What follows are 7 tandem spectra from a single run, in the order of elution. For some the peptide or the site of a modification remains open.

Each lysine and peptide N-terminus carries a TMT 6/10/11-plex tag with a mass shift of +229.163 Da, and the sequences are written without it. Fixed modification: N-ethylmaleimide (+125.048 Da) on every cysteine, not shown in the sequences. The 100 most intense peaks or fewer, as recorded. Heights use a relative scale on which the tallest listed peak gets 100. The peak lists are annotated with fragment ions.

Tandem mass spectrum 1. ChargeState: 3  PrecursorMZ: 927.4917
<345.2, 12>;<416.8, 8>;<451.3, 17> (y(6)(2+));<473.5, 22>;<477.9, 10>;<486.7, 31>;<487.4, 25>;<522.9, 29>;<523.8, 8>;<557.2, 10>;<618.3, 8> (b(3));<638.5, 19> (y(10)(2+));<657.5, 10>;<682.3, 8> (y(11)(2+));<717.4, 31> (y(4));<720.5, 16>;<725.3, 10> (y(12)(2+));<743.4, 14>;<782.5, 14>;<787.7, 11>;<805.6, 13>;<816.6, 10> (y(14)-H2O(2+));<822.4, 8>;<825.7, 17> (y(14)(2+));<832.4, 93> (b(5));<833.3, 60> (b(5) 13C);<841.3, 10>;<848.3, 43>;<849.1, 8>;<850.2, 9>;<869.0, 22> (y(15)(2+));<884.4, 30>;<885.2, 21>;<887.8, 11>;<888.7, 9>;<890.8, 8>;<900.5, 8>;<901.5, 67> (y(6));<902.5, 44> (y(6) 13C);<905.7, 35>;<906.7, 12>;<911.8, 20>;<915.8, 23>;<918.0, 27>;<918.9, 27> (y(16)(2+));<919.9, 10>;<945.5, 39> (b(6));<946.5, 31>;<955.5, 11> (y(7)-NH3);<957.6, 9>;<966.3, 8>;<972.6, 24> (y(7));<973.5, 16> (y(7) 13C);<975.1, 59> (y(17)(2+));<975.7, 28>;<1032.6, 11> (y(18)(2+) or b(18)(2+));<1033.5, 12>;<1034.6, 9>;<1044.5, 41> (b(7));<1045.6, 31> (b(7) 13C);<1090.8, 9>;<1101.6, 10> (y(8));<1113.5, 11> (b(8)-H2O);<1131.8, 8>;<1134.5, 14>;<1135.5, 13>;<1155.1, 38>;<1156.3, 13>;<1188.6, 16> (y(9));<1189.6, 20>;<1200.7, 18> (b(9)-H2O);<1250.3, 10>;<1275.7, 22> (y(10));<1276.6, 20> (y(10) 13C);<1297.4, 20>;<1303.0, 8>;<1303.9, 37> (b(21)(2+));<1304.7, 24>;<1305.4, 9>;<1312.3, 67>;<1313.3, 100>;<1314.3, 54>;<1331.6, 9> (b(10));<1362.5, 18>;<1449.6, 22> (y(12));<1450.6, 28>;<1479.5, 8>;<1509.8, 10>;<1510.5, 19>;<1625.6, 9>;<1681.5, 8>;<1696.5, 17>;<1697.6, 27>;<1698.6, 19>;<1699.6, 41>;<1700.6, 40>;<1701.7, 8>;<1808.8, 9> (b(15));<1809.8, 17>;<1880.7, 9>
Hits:
1. Q[Ammonia-loss]NYVDLVSSLSSSSEAPSQGKR | 45%
2. QN[Ammonia-loss]YVDLVSSLSSSSEAPSQGKR | 30%
The peaks do not settle the modification site.
Measured neutral mass: 2779.453 Da

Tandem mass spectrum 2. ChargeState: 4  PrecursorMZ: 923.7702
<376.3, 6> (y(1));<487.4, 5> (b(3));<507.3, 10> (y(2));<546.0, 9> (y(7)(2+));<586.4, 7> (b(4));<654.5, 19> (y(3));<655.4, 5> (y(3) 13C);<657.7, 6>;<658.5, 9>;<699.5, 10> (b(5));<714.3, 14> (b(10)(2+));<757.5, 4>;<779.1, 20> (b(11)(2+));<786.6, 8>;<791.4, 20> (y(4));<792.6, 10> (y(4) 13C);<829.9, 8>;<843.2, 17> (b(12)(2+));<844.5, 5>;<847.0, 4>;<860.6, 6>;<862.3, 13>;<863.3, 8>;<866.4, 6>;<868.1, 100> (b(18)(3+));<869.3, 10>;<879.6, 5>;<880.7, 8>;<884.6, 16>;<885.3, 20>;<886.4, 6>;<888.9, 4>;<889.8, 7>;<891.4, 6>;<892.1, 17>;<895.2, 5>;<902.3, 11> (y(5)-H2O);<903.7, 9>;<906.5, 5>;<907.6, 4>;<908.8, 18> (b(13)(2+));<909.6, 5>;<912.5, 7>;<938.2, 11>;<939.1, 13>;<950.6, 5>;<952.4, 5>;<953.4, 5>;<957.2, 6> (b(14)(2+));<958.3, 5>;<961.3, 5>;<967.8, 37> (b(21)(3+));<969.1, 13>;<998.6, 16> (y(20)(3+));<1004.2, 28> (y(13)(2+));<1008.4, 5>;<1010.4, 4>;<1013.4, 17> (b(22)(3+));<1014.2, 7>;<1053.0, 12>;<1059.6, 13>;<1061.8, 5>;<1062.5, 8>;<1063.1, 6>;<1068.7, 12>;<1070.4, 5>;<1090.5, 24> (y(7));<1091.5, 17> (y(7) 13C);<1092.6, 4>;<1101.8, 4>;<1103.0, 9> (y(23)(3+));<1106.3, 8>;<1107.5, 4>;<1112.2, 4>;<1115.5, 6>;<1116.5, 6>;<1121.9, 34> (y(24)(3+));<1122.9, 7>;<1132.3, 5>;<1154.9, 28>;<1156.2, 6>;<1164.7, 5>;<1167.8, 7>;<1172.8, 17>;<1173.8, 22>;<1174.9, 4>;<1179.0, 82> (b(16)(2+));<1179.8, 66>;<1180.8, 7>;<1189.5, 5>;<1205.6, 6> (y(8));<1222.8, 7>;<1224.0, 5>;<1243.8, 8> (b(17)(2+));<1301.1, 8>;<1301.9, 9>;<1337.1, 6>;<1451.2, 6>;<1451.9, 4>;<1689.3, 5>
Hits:
1. VGTVIGSNKLEQMPSKEDAVEHFMK via the M+1 peak | 98%
Theoretical neutral mass: 3690.0296 Da
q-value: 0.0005
Measured neutral mass: 3691.052 Da (M+1 peak)

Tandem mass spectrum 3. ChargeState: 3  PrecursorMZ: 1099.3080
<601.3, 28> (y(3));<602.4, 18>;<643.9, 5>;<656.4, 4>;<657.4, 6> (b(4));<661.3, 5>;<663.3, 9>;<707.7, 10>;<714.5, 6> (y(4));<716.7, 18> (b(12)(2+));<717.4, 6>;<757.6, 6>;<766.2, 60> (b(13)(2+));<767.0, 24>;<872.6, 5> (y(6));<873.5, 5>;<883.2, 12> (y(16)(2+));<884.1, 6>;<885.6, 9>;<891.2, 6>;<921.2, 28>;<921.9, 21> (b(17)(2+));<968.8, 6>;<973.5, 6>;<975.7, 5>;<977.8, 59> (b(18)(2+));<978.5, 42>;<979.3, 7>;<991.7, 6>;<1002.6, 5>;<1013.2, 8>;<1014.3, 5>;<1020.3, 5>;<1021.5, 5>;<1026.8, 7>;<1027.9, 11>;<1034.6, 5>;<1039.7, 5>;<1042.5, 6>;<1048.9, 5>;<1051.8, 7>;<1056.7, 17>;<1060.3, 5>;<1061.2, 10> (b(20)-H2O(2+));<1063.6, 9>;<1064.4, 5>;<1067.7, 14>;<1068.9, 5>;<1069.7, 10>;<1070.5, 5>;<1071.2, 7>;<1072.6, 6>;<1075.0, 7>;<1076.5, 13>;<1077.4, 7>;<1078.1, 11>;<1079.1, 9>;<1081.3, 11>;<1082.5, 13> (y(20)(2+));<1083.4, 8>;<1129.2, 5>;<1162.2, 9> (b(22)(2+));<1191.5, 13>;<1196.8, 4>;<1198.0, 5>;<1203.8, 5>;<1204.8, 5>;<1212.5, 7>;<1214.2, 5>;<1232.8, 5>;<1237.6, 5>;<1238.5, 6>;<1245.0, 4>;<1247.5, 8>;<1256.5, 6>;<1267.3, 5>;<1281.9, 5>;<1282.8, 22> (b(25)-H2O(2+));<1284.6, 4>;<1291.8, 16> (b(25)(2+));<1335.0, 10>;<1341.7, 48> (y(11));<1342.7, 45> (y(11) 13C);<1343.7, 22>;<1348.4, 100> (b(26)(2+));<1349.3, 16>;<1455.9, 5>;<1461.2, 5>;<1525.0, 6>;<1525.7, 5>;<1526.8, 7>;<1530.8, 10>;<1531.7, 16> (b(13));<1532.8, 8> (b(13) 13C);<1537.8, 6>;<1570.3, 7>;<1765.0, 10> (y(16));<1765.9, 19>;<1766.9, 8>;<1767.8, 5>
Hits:
1. VQAQ[Deamidated]PHVAAATQVPAAALPSALTSALPQK | 40%
2. VQ[Deamidated]AQPHVAAATQVPAAALPSALTSALPQK | 35%
3. VQAQPHVAAATQVPAAALPSALTSALPQK via the M+1 peak | 5%
Measured neutral mass: 3294.902 Da

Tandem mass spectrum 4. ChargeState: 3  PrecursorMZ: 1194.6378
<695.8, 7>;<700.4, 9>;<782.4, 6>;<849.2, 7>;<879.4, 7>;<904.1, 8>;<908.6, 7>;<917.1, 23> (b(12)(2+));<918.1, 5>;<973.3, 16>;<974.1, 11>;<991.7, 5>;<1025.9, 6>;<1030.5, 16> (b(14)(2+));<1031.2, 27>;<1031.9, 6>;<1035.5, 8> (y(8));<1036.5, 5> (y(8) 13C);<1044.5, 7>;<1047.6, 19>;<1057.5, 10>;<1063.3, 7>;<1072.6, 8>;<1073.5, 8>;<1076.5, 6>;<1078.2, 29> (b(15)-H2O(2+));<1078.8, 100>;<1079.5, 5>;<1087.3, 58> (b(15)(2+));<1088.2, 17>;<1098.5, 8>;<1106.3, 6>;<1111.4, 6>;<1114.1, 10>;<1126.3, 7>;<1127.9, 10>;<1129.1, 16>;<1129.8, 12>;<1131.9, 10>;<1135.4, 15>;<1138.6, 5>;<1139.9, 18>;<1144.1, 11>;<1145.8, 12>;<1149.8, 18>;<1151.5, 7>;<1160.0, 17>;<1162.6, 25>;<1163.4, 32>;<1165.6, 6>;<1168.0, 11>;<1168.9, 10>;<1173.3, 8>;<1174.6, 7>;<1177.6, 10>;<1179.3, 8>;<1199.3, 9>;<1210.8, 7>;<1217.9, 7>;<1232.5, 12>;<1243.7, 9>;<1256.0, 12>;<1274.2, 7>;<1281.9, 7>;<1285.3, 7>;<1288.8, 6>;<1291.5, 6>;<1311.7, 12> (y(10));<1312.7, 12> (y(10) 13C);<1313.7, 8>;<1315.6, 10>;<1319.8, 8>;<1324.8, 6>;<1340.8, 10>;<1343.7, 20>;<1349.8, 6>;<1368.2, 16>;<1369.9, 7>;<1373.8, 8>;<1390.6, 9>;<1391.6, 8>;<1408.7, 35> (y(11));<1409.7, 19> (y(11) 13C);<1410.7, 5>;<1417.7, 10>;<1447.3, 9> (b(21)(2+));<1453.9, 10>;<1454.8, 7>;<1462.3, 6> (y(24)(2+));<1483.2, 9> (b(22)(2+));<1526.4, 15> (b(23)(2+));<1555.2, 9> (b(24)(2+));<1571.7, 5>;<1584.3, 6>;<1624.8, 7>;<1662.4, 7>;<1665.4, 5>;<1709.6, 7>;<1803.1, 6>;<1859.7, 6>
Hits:
1. AKCELSSSVQTDINLPYLTMDASGPK via the M+1 peak | 70%
Measured neutral mass: 3580.892 Da (M+1 peak)

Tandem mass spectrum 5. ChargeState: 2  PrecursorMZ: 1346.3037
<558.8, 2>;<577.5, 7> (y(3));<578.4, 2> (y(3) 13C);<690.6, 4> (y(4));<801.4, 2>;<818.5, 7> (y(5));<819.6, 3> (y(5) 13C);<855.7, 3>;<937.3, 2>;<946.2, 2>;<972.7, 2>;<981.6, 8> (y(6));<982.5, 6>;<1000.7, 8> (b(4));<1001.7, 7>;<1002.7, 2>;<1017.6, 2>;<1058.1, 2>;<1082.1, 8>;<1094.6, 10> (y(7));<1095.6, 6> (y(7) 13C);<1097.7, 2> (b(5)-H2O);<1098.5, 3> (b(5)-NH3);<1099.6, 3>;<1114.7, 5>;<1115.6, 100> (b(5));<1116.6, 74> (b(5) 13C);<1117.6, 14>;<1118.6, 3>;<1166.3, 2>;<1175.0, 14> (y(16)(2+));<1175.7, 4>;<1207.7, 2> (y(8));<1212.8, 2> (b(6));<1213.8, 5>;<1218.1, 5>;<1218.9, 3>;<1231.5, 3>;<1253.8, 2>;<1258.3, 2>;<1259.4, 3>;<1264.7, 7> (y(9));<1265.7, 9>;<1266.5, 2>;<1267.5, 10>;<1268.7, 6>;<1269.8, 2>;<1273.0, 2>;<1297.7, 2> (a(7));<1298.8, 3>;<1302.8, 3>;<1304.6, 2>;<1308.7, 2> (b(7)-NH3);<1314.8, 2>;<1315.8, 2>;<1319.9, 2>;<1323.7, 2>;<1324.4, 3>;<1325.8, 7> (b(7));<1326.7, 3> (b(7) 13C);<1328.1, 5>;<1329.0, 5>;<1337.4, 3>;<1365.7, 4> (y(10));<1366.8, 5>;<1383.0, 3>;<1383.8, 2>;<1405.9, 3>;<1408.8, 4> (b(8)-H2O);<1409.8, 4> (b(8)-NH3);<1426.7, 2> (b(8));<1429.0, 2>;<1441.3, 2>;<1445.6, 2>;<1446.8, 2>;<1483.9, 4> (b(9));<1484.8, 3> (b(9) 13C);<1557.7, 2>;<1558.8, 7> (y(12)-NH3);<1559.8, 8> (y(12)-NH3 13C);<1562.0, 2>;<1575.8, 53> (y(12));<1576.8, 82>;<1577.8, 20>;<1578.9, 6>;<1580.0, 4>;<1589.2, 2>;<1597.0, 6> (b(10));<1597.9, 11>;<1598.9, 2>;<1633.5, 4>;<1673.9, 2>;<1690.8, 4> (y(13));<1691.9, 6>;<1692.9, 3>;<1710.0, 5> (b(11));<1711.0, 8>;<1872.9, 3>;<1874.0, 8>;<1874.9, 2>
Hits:
1. LWNKDPLTGILYQINSK via the M+1 peak | 99%
Theoretical neutral mass: 2689.5776 Da
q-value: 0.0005
Measured neutral mass: 2690.593 Da (M+1 peak)

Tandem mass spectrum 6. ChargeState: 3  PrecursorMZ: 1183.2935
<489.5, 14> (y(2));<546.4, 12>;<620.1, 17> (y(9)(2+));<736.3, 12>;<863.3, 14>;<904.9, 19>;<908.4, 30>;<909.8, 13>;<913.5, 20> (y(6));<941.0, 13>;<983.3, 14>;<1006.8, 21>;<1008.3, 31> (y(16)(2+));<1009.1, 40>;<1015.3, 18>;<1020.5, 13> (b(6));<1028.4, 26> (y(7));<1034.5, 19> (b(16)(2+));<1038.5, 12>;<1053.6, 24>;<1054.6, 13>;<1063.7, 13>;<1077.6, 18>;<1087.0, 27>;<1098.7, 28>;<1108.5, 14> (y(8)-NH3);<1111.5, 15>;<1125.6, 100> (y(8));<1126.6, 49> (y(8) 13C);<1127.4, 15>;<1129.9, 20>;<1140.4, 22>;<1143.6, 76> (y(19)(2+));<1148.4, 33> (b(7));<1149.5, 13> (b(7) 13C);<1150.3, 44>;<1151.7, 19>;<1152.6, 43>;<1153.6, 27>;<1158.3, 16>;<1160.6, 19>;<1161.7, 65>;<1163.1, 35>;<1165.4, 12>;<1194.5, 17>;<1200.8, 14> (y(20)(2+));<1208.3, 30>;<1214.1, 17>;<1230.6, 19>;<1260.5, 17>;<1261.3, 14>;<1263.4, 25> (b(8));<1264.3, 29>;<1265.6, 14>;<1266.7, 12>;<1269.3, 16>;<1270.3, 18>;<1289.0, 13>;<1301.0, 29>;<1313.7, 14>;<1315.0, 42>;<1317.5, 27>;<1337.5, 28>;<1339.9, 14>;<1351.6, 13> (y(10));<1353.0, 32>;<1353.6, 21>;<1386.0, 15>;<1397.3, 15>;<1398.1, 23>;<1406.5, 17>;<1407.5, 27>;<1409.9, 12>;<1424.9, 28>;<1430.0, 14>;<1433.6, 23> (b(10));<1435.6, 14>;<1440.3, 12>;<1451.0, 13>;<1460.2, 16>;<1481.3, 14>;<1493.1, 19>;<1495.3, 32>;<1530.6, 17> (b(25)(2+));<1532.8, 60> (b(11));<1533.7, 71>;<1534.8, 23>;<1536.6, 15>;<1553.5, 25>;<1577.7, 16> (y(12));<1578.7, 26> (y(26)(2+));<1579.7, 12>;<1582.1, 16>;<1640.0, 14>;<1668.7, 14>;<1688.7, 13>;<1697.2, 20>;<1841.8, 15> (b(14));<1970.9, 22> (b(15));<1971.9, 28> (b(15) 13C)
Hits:
1. YASICQQN[Deamidated]GIVPIVEPEILPDGDHDLK | 90%
Theoretical neutral mass: 3546.8322 Da
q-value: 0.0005
Measured neutral mass: 3546.859 Da

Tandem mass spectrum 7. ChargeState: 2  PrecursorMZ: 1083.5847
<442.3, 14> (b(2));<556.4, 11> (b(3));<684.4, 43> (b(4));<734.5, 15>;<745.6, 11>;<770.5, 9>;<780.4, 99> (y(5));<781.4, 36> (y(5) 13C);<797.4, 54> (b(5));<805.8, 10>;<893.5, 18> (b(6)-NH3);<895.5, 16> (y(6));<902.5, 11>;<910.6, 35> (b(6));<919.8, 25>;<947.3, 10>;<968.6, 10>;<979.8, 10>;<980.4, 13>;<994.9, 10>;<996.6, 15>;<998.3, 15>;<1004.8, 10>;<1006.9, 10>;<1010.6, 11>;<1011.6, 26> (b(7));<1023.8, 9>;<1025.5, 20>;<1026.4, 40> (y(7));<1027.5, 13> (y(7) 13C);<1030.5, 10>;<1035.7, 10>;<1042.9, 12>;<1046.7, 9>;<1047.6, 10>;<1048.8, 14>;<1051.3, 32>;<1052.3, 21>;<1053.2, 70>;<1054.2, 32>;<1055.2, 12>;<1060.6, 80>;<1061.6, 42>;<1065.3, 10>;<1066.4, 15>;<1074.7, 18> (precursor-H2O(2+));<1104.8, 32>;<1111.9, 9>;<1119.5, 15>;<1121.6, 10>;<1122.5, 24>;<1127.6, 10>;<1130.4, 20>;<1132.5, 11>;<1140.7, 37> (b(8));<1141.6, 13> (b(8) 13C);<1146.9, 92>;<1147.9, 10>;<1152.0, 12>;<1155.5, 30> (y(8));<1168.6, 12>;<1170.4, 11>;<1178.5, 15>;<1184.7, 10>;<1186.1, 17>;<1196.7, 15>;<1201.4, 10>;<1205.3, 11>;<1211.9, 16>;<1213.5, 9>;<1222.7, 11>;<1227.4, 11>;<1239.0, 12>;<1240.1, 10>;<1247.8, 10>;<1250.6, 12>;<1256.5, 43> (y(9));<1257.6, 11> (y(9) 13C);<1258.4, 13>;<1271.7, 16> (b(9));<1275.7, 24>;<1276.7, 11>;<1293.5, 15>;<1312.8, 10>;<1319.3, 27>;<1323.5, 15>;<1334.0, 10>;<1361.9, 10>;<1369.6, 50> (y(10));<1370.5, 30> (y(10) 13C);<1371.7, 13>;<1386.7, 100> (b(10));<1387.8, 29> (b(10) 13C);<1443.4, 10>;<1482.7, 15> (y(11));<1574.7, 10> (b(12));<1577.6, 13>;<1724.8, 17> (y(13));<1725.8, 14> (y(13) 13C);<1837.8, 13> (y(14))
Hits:
1. VINQILTEMDGMS[Formyl]TK | 55%
2. VINQILTEMDGMST[Formyl]K | 30%
The peaks do not settle the modification site.
Measured neutral mass: 2165.155 Da

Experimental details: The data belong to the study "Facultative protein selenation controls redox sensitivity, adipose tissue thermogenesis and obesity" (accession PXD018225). The biological material was derived from Mus musculus. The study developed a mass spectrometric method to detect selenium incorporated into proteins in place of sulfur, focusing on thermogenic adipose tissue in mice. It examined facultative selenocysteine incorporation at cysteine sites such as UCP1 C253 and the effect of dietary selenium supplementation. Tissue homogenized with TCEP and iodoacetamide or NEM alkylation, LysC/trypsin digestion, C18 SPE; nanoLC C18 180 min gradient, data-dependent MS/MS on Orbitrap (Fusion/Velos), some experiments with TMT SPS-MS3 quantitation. Enzymatic digestion was performed using trypsin. Tandem mass spectra were obtained on LTQ Orbitrap Velos by means of CID fragmentation. Fragment masses are of low resolution, good to about 0.5 m/z.